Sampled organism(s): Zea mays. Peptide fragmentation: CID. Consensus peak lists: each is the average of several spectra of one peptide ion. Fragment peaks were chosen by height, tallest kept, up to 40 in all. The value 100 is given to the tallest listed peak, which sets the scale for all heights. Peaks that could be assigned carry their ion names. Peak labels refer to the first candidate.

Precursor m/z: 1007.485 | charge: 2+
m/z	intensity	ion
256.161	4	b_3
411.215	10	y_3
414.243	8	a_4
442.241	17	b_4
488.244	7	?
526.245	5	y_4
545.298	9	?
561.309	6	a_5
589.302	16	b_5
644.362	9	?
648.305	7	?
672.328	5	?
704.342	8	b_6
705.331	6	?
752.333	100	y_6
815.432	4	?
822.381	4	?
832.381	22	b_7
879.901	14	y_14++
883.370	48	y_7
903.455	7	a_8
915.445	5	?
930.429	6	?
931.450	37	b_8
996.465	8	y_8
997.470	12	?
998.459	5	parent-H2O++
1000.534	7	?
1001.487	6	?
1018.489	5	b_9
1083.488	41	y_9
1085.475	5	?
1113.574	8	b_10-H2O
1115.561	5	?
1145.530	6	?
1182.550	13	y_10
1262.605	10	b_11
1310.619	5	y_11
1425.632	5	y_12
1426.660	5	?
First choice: GVVWFDQVSLMPEDTYK
How sure: almost certain
Modified residues: none; Formula: C93H136N20O28S; Intensity explained: 79%; Bond coverage: 11 of 16